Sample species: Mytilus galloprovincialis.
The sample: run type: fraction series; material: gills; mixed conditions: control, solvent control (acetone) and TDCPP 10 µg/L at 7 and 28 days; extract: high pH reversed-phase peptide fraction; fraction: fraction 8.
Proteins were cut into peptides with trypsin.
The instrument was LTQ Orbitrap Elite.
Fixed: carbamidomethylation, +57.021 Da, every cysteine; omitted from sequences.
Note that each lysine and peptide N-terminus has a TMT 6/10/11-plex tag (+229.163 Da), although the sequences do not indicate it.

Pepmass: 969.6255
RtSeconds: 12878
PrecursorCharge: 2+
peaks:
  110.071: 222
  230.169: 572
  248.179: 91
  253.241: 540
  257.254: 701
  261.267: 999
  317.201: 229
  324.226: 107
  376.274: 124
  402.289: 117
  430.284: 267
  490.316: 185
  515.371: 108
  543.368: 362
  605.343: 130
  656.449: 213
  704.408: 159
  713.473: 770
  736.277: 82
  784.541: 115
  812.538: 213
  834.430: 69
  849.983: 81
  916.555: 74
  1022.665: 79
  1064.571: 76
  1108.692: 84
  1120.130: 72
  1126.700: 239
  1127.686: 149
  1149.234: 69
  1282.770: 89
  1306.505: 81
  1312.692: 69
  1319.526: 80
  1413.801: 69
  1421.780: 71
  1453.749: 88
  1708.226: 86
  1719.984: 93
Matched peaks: 376.27: y1 +K, 490.32: y2 +N, 605.34: y3 +D, 704.41: y4 +V, 916.56: y6 +LV, 1126.70: y8 +PL, 1282.77: y10 +GV, 317.20: b1 +S, 430.28: b2 +I, 543.37: b3 +L, 656.45: b4 +L, 713.47: b5 +G, 812.54: b6 +V, 1022.67: b8 +PL, 1108.69: y8-H2O, 402.29: a2, 515.37: a3, 784.54: a6, 324.23: internal PLL, 230.17: intact tag
Likeliest peptide: SILLGVPLLVVDNK
Reliability: confident, 99%
Elemental formula: C85[13C]8H162N18[15N]2O23 | Theoretical neutral mass: 1937.2331 Da | Backbone bonds with an ion: 11 of 13 | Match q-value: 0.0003 | Protein: Coatomer subunit alpha (MGAL_10B085042, A0A8B6EAM9) | Location: 1032-1045 | Neutral mass: 1937.236 Da | Order not shown by the fragments: P7-L8, L9-V10